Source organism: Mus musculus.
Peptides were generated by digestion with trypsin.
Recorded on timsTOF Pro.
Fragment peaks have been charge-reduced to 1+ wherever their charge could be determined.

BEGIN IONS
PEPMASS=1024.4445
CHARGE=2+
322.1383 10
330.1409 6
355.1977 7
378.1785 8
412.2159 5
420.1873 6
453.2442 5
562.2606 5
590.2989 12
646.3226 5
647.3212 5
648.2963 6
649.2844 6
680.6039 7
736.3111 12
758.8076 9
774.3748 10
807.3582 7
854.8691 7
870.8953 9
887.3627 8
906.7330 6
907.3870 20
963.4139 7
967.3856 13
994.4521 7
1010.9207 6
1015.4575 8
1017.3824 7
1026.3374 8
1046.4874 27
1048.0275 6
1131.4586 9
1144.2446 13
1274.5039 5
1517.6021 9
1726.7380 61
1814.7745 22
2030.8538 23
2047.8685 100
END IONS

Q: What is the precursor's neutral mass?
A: From (m/z − 1.00728) × 2 we get 2046.874 Da.

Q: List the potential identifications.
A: AYSPLGGGAGSYC[Carbamidomethyl]ASSNADSR, 99%

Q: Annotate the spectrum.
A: y5 at 562.2606 | y6 +S at 649.2844 | y7 +S at 736.3111 | y8 +A at 807.3582 | y9 +C[Carbamidomethyl] at 967.3856 | y12 +GSY at 1274.5039 | y16(2+) at 758.8076 | y18 +PL at 1726.7380 | y19(2+) +S at 907.3870 | b3 +AYS at 322.1383 | b7 at 646.3226 | b9 +GA at 774.3748 | y18-18(2+) at 854.8691 | prec at 2047.8685 | int SPLG at 355.1977 | int PLGGGA at 453.2442

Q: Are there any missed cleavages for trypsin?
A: The peptide contains none.

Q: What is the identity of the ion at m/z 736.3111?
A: m/z 736.3111 is y7: the last 7 residues (SSNADSR), charge 1+.

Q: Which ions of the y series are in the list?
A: y5, y6, y7, y8, y9, y12, y16, y18 and y19.

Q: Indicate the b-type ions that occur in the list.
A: b3, b7 and b9.